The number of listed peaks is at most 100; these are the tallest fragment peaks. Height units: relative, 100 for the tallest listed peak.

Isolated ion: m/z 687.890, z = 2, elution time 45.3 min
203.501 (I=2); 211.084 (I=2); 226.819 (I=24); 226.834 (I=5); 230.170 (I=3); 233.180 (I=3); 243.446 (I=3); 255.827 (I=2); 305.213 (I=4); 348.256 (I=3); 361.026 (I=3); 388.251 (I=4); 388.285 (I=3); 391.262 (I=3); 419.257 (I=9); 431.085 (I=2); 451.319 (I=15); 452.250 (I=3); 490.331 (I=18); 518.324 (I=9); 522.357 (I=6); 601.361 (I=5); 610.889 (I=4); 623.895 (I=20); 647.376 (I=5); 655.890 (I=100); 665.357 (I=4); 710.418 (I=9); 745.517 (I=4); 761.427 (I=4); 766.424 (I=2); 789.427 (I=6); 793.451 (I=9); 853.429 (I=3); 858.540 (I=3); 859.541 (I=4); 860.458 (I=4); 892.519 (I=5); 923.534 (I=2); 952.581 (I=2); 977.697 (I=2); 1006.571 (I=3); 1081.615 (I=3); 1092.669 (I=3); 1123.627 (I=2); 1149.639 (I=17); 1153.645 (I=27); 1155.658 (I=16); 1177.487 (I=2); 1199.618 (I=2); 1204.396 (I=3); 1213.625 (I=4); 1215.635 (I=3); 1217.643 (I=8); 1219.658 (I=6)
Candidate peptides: {"[TMTpro]-NVM[Oxidation]GMAK[TMTpro]": "99%"}
Modified residues: a TMTpro tag on the N-terminus, oxidation on M3 and a TMTpro tag on K7
Molecular formula: C46[13C]14H105N11[15N]4O16S2
Calculated mass: 1373.7656 Da
Bond coverage: 5 of 6
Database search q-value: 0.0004
Species: Bdellovibrio bacteriovorus
Observed mass: 1373.765 Da
Matched peaks: y1 451.319, y2 522.357, y4 710.418, b1 419.257, b2 518.324, b3 665.357, b5 853.429, y5-CH4SO 793.451, y6-CH4SO 892.519, b3-CH4SO 601.361, b5-CH4SO 789.427, b6-CH4SO 860.458, a1 391.262, a2 490.331, p-CH4SO^2 655.890, intact tag 305.213

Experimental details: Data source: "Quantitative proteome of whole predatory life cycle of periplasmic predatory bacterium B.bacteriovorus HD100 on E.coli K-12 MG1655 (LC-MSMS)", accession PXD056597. Origin (species): Bdellovibrio bacteriovorus HD100. Sample conditions: strain: HD100 and K-12 MG1655; material: cell pellet; genotype: wild type; medium: Ca/HEPES buffer. Peptides were produced with trypsin as the protease. The mass spectrometer was Orbitrap Fusion Lumos.